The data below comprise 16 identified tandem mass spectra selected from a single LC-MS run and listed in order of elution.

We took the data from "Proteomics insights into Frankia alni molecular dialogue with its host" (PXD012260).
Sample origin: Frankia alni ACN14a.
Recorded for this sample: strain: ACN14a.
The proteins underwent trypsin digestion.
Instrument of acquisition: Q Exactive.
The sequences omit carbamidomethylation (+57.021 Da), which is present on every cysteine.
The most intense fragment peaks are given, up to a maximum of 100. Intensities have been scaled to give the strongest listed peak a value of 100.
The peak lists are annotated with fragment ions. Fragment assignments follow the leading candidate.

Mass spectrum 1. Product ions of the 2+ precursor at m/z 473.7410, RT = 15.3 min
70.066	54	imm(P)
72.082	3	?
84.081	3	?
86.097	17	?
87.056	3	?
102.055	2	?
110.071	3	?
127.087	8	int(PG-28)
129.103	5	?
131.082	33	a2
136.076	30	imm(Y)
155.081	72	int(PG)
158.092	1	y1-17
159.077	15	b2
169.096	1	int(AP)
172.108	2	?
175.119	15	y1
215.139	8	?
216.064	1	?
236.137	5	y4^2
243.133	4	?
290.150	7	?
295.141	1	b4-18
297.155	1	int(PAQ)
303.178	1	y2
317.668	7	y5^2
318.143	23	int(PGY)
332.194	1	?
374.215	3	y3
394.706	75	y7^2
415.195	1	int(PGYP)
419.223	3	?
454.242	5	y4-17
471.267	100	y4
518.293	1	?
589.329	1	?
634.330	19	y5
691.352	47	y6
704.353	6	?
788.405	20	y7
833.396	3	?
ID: SAPGYPAQR
Confidence: 0.99
Alternative assignments: n/a

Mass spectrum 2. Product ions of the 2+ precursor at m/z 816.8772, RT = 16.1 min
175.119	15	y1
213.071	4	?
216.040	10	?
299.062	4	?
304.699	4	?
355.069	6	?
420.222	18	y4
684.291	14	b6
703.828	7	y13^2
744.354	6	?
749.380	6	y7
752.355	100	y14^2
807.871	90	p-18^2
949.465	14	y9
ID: EPGREDAETVESGTR
Confidence: 0.90
Alternative assignments: n/a

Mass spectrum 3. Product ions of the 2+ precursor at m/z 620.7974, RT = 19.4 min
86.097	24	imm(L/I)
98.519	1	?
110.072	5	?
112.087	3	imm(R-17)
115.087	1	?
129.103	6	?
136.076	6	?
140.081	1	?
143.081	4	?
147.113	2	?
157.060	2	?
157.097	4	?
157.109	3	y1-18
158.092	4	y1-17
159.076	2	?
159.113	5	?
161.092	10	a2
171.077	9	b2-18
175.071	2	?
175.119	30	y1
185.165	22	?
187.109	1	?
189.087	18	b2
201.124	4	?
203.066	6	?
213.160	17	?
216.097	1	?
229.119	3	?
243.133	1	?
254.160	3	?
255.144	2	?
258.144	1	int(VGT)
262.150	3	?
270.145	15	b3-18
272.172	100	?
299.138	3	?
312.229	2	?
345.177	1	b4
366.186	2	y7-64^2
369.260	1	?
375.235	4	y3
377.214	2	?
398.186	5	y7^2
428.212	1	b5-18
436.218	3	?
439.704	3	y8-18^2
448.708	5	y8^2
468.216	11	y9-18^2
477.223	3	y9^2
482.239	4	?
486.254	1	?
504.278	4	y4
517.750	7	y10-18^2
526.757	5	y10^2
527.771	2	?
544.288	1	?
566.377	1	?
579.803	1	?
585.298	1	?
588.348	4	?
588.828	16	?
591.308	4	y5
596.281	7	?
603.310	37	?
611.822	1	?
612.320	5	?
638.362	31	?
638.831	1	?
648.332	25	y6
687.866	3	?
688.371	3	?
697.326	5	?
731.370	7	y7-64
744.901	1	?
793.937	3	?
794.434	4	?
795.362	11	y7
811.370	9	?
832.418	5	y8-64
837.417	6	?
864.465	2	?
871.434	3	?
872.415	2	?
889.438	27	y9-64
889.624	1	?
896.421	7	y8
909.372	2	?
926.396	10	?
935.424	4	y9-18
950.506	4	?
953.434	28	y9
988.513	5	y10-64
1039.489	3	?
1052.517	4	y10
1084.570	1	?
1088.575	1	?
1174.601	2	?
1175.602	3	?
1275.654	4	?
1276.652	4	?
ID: TSVGTM(ox)GSESLR
Confidence: 0.99
Alternative assignments: n/a

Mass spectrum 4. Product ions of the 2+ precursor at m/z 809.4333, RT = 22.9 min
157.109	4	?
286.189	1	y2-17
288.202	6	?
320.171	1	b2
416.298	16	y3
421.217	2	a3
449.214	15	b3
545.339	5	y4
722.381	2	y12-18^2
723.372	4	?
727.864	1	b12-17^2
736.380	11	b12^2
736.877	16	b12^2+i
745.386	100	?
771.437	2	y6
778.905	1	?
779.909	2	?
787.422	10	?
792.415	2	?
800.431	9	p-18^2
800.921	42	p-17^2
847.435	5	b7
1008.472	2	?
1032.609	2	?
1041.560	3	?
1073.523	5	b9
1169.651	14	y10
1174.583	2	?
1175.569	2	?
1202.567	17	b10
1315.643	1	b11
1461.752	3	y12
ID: RYEPTVTPEEIRK
Confidence: 0.99
Alternative assignments: n/a

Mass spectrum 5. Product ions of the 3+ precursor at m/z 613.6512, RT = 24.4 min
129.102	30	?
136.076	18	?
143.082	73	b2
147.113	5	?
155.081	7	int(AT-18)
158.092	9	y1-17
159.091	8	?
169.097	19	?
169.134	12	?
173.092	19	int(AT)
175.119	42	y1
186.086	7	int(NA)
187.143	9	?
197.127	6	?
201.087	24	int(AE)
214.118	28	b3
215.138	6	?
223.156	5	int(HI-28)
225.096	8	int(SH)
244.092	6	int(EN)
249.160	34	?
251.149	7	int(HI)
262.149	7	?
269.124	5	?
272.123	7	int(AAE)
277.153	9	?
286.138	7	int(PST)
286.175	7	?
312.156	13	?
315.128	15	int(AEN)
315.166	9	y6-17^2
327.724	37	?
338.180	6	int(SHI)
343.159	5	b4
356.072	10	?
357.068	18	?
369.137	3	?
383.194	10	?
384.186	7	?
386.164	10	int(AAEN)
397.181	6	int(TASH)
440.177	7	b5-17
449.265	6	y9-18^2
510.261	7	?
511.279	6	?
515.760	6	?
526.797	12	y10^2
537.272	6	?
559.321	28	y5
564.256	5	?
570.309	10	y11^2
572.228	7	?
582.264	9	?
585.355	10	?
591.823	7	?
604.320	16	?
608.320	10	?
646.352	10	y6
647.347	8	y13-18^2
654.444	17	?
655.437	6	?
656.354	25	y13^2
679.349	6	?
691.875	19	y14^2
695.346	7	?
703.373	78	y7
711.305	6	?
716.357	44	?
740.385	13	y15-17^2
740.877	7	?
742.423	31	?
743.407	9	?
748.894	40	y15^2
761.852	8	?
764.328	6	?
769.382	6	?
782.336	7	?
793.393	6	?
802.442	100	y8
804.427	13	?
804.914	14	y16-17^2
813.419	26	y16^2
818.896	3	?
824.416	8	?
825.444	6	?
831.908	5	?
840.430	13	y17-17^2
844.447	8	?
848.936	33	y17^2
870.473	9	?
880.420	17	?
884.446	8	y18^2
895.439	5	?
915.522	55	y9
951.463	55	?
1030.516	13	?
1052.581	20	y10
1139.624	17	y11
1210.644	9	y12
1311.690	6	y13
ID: AAAENATASHIVGSPSTVR
Confidence: 0.99
Alternative assignments: n/a
Another precursor seems to contribute: YIASNAAYGAAR, 2+, precursor 614.31. Ions: b2 277.153, y6 608.320, y7 679.349, y8 793.393, y10 951.463

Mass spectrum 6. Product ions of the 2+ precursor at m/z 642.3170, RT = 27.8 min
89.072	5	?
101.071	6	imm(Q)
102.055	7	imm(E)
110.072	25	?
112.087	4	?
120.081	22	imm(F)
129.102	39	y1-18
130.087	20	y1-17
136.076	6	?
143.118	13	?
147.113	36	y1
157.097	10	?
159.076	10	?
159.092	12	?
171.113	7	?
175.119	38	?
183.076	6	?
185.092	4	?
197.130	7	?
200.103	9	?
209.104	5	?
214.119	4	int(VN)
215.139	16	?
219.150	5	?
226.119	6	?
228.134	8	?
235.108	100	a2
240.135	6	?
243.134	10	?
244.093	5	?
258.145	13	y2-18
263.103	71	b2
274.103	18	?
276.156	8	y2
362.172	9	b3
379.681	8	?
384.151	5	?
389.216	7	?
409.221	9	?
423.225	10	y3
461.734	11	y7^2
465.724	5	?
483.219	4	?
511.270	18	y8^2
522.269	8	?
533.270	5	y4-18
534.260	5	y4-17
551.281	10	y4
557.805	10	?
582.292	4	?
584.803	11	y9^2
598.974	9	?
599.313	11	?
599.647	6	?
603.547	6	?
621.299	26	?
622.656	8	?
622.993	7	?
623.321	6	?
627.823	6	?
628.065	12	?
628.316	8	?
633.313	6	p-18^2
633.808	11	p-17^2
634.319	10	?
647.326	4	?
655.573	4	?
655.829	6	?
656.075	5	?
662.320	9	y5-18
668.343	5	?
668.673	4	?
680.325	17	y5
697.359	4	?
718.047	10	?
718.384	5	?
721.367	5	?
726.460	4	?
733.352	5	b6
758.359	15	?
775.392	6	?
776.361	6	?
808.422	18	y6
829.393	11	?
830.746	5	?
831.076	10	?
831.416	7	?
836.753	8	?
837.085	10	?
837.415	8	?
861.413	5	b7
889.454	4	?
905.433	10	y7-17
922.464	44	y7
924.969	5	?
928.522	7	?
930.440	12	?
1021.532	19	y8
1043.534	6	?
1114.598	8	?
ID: DFVNKEQFEK
Confidence: 0.99
Alternative assignments: n/a

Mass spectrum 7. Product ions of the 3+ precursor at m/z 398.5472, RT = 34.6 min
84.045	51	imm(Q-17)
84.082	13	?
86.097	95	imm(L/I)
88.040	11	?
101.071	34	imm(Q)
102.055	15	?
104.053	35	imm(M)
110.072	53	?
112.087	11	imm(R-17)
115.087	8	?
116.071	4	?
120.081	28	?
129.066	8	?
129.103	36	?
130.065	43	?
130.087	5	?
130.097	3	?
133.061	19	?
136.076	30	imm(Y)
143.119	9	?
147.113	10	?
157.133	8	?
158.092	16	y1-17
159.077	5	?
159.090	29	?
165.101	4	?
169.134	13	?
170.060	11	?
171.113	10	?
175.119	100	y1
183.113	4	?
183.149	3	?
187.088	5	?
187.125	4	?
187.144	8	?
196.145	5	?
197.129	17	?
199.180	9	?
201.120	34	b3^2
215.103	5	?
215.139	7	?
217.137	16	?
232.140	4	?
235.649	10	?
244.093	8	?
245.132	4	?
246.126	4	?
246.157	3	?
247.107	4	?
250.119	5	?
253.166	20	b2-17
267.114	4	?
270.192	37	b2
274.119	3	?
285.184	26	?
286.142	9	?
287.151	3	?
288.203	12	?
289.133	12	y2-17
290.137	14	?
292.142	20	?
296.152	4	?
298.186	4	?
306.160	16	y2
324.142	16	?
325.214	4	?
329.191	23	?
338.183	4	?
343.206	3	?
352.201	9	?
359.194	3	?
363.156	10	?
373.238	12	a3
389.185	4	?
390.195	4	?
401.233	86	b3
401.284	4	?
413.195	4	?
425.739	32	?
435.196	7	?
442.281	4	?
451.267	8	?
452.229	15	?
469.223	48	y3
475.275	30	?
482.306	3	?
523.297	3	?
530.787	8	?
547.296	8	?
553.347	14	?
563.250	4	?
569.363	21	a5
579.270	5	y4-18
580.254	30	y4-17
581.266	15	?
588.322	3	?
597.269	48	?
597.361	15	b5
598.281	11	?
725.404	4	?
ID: LRMPVQYMR
Confidence: 0.99
Alternative assignments: n/a

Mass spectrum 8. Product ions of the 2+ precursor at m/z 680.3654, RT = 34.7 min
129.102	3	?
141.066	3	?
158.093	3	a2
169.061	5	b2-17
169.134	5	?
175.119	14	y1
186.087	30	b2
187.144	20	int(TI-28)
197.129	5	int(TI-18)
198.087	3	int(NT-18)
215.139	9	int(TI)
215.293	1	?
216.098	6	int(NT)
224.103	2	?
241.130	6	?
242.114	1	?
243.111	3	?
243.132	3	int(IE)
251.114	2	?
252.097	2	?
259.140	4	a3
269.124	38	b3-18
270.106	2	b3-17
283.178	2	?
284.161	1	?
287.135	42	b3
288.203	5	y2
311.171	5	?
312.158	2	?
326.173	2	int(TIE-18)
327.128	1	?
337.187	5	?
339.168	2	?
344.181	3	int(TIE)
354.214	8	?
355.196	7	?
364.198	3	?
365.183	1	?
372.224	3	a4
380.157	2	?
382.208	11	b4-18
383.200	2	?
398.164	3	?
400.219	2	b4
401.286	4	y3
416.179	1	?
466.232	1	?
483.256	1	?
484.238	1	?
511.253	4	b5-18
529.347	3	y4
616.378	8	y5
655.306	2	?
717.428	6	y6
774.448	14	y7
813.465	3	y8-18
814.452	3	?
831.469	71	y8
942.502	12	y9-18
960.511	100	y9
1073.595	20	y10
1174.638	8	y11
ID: ANTIEGGTSQILR
Confidence: 0.99
Alternative assignments: n/a

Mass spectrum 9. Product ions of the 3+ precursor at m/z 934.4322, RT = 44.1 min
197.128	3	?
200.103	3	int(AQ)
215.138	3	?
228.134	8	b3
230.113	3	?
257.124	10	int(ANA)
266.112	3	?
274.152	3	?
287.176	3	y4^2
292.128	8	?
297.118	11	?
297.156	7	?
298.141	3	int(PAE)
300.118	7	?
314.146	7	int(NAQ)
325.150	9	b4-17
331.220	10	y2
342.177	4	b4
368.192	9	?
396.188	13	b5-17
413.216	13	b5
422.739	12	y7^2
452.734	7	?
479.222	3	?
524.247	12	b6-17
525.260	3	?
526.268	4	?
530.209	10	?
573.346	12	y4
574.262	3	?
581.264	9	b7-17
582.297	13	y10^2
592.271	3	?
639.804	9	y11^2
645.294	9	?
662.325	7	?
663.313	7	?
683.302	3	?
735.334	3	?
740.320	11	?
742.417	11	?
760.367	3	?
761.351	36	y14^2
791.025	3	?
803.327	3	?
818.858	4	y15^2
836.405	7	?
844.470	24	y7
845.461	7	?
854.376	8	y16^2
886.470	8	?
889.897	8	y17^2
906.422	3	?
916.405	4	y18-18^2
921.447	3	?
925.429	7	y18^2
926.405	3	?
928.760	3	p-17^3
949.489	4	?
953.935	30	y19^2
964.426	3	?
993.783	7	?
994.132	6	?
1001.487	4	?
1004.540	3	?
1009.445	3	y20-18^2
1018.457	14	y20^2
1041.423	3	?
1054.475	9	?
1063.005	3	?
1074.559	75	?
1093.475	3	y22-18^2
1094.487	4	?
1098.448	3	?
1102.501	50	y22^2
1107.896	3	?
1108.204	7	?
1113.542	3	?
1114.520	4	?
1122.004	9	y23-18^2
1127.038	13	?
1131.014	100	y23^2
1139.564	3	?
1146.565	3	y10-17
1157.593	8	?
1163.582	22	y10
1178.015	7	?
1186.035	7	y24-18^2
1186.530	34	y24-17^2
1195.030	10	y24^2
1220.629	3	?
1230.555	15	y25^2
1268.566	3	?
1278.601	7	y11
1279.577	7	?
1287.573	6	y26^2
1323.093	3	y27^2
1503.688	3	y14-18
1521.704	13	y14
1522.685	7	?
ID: GVANAQGPAEGAAADGADDGFDVGDLERR
Confidence: 0.99
Alternative assignments: n/a

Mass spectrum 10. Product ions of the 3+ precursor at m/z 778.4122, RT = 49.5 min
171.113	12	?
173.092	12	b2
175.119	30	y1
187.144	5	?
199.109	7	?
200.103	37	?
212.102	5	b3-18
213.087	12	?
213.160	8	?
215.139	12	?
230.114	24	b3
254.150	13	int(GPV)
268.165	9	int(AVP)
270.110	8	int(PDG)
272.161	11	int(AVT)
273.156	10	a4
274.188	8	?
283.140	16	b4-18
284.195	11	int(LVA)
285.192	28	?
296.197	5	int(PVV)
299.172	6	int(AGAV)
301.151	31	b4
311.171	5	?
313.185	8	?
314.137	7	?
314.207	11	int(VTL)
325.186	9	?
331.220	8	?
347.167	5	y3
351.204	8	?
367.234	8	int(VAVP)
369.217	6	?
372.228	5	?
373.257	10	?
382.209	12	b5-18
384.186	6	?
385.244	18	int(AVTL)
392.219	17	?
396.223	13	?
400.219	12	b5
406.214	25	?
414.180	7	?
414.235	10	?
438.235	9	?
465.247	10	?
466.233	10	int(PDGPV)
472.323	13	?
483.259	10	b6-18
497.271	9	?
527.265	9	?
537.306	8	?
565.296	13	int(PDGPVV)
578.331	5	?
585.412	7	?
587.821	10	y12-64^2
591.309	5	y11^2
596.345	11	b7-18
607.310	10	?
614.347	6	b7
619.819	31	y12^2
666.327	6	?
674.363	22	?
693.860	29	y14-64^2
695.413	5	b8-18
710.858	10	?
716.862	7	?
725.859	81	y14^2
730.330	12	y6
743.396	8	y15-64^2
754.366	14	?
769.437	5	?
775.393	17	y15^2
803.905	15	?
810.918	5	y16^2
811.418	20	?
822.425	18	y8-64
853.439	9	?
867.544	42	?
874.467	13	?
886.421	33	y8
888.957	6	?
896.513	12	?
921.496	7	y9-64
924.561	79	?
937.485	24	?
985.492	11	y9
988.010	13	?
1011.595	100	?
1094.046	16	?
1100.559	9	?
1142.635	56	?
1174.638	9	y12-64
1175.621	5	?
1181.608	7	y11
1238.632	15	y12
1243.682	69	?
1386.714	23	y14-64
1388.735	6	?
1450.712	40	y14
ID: TAGAVTLVAVPDGPVVGVHM(ox)VGDR
Confidence: 0.99
Alternative assignments: n/a
Another precursor seems to contribute: AAGLTMSGPNAIVVVR, 2+, precursor 778.44. Ions: b3 200.103, y2 274.188, b4 313.185, y3 373.257, b5 414.235, y4 472.323, y5 585.412, y8 867.544, y9 924.561, y10 1011.595, y11 1142.635, y12 1243.682

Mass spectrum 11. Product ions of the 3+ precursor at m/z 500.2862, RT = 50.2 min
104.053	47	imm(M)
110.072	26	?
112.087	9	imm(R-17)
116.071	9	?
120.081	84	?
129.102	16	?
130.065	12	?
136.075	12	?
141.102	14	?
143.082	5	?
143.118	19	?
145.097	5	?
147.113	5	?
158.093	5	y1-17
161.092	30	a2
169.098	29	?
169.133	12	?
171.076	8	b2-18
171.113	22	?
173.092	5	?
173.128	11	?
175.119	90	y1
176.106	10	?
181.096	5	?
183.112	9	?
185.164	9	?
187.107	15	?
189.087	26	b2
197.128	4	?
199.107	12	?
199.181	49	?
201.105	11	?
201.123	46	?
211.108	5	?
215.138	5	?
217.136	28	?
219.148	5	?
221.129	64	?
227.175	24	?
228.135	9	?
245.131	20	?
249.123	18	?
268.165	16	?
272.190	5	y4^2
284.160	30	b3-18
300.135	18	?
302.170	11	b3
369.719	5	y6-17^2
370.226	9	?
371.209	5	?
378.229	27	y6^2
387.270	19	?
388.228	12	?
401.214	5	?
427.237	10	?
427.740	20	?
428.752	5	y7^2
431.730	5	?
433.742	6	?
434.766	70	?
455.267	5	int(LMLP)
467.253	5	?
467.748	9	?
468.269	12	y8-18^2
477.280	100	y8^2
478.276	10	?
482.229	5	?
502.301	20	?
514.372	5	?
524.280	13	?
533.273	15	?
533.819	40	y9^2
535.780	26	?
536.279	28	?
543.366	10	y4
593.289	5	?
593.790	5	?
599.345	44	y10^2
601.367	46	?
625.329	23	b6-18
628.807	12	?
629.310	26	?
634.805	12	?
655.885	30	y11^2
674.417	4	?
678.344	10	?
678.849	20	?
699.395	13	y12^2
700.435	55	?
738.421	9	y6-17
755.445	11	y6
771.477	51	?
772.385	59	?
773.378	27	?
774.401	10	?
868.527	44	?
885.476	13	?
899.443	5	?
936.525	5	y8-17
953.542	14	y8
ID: TSLMLPTPDVLRR
Confidence: 0.99
Alternative assignments: n/a

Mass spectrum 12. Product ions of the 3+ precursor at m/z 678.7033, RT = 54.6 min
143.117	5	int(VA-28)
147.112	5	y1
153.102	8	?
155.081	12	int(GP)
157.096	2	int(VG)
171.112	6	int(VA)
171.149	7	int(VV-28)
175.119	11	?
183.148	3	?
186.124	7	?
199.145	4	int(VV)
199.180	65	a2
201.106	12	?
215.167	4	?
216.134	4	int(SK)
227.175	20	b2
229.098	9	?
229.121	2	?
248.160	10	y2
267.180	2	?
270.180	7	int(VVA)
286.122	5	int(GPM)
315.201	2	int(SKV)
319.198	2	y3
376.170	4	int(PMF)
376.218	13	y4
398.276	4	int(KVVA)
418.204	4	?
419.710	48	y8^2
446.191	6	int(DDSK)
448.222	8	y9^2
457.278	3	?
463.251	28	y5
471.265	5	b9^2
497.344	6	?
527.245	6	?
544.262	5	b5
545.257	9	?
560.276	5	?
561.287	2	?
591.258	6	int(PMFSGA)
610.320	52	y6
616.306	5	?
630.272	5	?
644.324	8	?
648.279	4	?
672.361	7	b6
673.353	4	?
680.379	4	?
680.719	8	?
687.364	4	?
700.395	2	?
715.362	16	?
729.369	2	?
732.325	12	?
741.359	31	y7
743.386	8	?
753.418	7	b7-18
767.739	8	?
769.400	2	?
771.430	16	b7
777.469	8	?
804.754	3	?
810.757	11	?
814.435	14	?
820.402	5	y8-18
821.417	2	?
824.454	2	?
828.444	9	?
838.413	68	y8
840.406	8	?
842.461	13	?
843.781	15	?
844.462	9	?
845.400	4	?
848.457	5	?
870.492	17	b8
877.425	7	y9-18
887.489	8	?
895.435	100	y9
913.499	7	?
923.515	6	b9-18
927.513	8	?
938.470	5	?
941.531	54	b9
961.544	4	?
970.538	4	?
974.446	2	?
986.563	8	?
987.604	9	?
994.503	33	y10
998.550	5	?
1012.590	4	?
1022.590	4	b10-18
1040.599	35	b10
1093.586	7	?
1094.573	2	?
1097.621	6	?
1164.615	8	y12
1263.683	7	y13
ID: LIDDSKVVAVVGPMFSGATK
Confidence: 0.99
Alternative assignments: n/a

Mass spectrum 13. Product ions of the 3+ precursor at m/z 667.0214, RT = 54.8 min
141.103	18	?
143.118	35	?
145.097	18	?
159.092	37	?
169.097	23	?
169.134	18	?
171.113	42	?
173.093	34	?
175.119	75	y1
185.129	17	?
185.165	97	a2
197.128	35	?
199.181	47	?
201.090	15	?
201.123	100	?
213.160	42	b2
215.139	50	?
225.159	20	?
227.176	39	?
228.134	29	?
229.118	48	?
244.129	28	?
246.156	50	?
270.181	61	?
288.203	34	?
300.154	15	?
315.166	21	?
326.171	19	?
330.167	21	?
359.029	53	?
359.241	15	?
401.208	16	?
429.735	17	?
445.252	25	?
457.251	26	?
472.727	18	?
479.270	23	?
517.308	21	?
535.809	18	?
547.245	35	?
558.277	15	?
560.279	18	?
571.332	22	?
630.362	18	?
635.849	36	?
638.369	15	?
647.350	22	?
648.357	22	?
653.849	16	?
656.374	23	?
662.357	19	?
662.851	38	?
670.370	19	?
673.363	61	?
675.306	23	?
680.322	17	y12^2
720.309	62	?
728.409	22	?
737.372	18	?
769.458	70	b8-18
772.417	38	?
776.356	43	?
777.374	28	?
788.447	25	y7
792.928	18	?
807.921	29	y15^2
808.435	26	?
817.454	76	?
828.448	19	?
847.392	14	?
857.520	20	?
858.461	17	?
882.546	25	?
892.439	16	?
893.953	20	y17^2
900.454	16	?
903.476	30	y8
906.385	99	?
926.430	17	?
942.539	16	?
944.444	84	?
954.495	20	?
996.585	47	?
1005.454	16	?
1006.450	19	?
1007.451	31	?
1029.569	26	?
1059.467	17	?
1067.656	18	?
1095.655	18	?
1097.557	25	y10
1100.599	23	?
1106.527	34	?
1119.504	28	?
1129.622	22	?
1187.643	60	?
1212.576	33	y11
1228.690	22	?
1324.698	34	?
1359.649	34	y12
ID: IVTAAALFDGHDAAINIMR
Confidence: 0.90
Alternative assignments: n/a

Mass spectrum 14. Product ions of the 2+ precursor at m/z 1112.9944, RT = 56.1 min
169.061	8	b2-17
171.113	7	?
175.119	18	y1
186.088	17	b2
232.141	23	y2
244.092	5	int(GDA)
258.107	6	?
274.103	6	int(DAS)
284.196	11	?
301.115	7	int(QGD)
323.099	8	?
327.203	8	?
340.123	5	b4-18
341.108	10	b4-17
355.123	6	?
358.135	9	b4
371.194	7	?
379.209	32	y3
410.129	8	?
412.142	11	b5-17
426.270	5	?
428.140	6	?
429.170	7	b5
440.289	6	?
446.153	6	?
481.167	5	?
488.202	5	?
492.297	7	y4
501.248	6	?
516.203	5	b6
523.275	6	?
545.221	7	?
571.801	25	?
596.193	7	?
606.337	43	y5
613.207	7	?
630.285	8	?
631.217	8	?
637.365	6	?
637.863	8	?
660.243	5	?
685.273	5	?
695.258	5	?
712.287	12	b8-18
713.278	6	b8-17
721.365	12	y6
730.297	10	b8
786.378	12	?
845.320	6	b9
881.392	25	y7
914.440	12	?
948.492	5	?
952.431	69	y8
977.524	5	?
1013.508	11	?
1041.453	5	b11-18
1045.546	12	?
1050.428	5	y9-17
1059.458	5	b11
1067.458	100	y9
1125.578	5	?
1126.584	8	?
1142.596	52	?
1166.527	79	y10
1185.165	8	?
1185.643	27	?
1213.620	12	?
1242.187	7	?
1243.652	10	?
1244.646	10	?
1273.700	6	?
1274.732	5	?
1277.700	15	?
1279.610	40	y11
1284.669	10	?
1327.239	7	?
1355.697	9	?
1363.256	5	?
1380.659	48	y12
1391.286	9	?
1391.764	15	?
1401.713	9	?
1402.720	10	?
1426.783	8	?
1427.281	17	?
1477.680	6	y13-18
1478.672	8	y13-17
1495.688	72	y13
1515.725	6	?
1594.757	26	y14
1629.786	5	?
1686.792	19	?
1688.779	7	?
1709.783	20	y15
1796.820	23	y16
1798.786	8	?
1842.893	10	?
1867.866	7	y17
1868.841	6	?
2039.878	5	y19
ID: GQGDASDVDTLVDACDNIFGR
Confidence: 0.99
Alternative assignments: n/a
Another precursor seems to contribute: VAIVGVGNCAASLVQGVEYYR, 2+, precursor 1113.07. Ions: b2 171.113, b3 284.196, b5 440.289, y3 501.248, y4 630.285, y6 786.378, y7 914.440, y8 1013.508, y9 1126.584, y10 1213.620, y12 1355.697, y13 1515.725, y15 1686.792, y17 1842.893

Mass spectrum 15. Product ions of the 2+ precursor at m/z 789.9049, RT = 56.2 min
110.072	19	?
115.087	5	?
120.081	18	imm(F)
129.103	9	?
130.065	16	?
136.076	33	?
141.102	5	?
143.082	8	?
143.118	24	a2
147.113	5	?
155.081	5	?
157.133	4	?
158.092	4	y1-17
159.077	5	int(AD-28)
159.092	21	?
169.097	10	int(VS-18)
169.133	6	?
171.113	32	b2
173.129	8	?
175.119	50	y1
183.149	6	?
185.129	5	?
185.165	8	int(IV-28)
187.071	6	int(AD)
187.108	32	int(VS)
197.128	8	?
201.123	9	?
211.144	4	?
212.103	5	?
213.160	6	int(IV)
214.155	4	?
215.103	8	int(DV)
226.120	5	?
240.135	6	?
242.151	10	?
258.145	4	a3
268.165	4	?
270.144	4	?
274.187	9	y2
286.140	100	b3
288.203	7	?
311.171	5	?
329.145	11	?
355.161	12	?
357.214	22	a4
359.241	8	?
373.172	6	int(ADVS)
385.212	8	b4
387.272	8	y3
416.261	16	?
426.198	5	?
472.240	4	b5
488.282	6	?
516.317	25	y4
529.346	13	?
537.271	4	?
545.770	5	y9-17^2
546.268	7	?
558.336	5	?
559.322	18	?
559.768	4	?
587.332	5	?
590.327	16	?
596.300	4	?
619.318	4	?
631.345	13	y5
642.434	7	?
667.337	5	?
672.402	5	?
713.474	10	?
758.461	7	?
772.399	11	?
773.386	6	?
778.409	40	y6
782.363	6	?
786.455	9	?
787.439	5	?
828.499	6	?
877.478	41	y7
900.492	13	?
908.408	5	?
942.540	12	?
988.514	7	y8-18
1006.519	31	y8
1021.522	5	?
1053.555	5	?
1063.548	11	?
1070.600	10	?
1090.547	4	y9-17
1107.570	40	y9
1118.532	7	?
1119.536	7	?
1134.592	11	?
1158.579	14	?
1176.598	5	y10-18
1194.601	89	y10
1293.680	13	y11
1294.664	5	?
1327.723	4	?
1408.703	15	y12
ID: VADVSTEVFDEIVR
Confidence: 0.99
Alternative assignments: n/a

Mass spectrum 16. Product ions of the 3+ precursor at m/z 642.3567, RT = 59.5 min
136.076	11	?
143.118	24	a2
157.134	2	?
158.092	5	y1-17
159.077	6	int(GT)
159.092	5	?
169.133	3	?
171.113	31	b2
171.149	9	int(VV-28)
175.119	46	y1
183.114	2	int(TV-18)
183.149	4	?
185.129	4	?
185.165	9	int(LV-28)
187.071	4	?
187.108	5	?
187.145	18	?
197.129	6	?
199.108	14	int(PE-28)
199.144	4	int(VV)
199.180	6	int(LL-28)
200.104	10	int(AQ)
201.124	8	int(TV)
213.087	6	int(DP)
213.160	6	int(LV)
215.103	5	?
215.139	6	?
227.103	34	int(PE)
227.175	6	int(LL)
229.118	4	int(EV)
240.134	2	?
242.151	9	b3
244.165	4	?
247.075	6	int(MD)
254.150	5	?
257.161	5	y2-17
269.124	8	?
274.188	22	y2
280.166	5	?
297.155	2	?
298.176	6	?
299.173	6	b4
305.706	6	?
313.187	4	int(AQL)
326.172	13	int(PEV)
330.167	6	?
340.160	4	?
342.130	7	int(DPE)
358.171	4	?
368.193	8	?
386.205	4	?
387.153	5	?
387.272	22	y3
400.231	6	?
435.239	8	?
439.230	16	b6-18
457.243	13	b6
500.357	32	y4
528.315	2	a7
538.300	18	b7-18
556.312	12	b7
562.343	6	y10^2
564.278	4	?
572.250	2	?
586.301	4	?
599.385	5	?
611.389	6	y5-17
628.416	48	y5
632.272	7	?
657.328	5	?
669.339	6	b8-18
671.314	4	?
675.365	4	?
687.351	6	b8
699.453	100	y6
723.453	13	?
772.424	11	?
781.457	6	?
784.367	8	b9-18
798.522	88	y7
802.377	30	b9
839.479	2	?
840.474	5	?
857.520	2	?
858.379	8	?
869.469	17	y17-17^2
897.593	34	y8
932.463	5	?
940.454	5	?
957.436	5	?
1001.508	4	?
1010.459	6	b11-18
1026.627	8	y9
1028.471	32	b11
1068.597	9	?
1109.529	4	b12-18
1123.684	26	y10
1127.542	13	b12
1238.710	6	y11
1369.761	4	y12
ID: VAAGGTVMDPEVVAQLLVR
Confidence: 0.99
Alternative assignments: n/a